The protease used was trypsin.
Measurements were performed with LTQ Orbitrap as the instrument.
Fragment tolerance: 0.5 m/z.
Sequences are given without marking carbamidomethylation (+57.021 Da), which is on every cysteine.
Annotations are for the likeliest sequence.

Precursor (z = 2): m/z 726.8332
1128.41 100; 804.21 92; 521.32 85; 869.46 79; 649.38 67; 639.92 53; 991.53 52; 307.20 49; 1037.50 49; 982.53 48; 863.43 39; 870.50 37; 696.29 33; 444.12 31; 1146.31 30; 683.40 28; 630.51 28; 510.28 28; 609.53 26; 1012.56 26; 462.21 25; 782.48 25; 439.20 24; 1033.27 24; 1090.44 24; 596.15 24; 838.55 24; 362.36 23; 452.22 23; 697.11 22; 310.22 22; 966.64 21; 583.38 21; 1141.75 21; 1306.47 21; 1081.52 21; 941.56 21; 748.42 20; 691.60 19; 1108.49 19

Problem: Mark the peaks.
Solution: {"y2": 307.20, "b4-H2O": 444.12, "b4": 462.21, "y4": 521.32, "y11^2": 639.92, "y5": 649.38, "y6": 748.42, "b7": 804.21, "y7": 863.43, "y8": 991.53, "b11": 1306.47}

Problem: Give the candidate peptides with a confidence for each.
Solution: [Carbamyl]-MESAQDVQTICK
Assignment confidence: 0.90
Other contenders: nothing close

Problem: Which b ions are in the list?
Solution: b4, b7 and b11.

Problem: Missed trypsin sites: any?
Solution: Zero.